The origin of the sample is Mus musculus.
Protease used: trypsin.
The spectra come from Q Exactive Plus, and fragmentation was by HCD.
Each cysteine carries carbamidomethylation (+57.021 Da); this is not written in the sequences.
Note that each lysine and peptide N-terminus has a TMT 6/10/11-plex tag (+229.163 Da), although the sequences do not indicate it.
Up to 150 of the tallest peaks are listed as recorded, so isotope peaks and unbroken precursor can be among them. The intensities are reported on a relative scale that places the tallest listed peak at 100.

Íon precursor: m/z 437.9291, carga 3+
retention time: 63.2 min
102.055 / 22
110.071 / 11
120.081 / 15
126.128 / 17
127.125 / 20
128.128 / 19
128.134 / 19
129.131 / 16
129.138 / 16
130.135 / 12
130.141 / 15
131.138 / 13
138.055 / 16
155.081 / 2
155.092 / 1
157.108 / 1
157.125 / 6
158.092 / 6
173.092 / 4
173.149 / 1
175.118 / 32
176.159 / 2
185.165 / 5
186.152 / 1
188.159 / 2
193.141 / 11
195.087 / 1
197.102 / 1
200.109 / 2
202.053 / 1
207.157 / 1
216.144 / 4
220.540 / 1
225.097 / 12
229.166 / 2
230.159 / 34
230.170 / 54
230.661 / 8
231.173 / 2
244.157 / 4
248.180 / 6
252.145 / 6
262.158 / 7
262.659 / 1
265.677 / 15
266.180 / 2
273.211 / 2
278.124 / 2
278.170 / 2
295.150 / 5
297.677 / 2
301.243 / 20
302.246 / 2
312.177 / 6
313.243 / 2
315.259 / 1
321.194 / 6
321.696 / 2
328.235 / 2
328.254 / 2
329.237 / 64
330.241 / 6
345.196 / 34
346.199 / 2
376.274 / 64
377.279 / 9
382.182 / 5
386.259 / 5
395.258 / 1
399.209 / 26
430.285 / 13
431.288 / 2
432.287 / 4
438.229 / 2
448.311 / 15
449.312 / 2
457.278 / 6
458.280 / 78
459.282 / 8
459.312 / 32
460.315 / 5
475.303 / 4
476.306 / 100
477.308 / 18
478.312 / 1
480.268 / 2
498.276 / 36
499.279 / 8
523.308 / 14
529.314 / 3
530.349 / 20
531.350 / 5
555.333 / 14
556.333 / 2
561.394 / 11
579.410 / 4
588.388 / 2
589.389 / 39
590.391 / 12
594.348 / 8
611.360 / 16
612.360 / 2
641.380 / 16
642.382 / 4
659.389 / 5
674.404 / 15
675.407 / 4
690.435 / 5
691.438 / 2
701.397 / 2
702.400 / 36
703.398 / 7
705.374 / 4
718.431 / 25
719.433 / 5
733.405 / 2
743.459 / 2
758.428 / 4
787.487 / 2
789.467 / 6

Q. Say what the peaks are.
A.
376.27	y(1) +K
523.31	y(2) +M[+15.9949]
262.16	y(2)(2+)
594.35	y(3) +A
297.68	y(3)(2+)
329.24	b(1) +V
476.31	b(2) +F
589.39	b(3) +L
718.43	b(4) +E
789.47	b(5) +A
459.31	y(2)-64
230.16	y(2)-64(2+)
530.35	y(3)-64
265.68	y(3)-64(2+)
659.39	y(4)-64
705.37	y(4)-18
301.24	a(1)
448.31	a(2)
561.39	a(3)
690.44	a(4)
102.06	Imm-E
120.08	Imm-F
230.17	whole tag
126.13	tag reporter
127.13	tag reporter
128.13	tag reporter
128.13	tag reporter
129.13	tag reporter
129.14	tag reporter
130.14	tag reporter
130.14	tag reporter
131.14	tag reporter
230.66	y(2)-64(2+) 13C
231.17	whole tag 13C
262.66	y(2)(2+) 13C
266.18	y(3)-64(2+) 13C
302.25	a(1) 13C
330.24	b(1) 13C
377.28	y(1) 13C
449.31	a(2) 13C
460.32	y(2)-64 13C
477.31	b(2) 13C
478.31	b(2) 13C2
531.35	y(3)-64 13C
590.39	b(3) 13C
691.44	a(4) 13C
719.43	b(4) 13C

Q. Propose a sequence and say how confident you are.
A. VFLEAM[+15.9949]K
Est. probability: 0.99

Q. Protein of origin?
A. T-cell-specific guanine nucleotide triphosphate-binding protein 1 (Tgtp1, Q62293), residues 269 to 275.

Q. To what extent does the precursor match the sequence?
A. Theory gives m/z 437.9297; the error is then -1.5 ppm.